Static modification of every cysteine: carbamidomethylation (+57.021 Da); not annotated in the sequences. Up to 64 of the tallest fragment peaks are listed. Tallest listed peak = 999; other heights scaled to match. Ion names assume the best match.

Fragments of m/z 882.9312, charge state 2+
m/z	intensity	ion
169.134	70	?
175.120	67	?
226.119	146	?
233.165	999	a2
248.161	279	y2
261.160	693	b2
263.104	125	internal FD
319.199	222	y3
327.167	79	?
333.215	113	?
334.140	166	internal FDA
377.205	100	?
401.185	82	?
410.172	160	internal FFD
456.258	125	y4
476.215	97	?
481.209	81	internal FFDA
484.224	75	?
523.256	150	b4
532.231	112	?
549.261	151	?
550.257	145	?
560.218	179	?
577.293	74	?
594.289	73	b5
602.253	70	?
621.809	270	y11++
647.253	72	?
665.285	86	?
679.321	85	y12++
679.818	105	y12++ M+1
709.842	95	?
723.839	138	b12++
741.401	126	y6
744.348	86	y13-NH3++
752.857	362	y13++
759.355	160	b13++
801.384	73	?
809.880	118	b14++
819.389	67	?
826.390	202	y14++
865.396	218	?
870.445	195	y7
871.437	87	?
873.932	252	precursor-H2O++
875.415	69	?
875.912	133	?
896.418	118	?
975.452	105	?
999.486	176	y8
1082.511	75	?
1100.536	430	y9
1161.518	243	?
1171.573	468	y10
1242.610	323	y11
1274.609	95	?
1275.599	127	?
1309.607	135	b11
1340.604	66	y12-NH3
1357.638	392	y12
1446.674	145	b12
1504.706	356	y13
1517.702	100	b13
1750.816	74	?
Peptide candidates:
- LFFDAATEEREHATK (confidence 99%)
Mods: none
Monoisotopic mass: 1763.8479 Da
Precursor error: -0.0 ppm
Matched intensity: 70%
Bond coverage: 13 of 14
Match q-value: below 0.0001

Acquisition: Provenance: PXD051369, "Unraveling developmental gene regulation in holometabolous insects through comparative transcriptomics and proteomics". Biological source: Bombyx mori. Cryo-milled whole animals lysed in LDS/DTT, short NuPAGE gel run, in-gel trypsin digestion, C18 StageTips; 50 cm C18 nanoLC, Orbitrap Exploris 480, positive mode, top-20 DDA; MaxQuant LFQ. Sample details: material: whole animal; time: pupa, day 3 post-pupation; stage: pupa. Protease used: trypsin. Instrument and fragmentation method: Orbitrap Exploris 480, HCD.